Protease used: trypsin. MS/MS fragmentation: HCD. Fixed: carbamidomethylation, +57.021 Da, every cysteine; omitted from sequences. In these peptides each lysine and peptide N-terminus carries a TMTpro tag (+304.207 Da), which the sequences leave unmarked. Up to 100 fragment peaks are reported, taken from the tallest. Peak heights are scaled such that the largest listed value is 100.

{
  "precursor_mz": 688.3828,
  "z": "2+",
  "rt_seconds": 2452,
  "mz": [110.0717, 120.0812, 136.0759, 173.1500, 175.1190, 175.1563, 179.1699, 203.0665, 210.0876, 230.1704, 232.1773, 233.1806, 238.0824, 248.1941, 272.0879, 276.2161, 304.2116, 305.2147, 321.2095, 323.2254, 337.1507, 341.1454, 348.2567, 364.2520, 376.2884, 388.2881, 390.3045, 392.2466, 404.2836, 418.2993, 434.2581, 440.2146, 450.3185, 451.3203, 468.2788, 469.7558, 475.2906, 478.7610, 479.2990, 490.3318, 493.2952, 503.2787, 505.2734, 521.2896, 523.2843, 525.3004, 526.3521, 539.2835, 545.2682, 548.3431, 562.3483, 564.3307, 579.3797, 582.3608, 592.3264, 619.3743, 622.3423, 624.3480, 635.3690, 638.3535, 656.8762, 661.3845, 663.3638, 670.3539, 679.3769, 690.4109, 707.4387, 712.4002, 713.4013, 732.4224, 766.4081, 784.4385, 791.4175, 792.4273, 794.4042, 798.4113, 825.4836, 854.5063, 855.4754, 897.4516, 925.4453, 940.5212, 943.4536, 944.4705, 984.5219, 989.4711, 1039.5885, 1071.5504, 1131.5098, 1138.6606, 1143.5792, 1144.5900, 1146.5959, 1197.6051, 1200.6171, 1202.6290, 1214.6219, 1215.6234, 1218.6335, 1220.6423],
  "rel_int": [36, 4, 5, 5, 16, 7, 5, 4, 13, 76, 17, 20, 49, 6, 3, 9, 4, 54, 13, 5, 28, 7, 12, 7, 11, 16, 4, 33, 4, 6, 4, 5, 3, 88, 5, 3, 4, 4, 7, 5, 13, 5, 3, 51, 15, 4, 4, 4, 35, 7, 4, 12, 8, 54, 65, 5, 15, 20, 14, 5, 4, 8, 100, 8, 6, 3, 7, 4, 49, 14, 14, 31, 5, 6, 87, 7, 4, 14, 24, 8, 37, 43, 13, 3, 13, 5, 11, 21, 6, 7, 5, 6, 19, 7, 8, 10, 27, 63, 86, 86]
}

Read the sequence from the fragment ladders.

In neutral form, the 2+ precursor at m/z 688.3828 has a mass of 1374.751 Da.

y series | from C-terminus | start H2O + H+ (19.018):
y1 451.3203: +432.3025 = K(+304.21)
y2 582.3608: +131.0405 = M
y3 713.4013: +131.0405 = M
y4 784.4385: +71.0372 = A
y5 855.4754: +71.0369 = A
y6 984.5219: +129.0465 = E
Beyond the last y ion, up to the whole peptide (MH+): 391.24 = S with the terminal +304.21

b-ion series, N-terminus onward, starting at 1.007 (a proton):
b1 392.2466: +391.2393 = S with the terminal +304.21
b2 521.2896: +129.0430 = E
b3 592.3264: +71.0368 = A
b4 663.3638: +71.0374 = A
b5 794.4042: +131.0404 = M
b6 925.4453: +131.0411 = M
Last b ion to whole peptide (MH+, less water): 432.30 = K(+304.21)

matched_peptide = SEAAMMK; calculated_mass = 1374.750 Da.

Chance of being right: 0.99
Marked peaks:
ion	m/z
y1 +K	451.3203
y2 +M	582.3608
y3 +M	713.4013
y4 +A	784.4385
y5 +A	855.4754
y6 +E	984.5219
b1 +S	392.2466
b2 +E	521.2896
b3 +A	592.3264
b4 +A	663.3638
b5 +M	794.4042
b6 +M	925.4453
b2-H2O	503.2787
a1	364.2520
a2	493.2952
a3	564.3307
a4	635.3690
a5	766.4081
a6	897.4516
p-H2O++	679.3769
tag ion	305.2147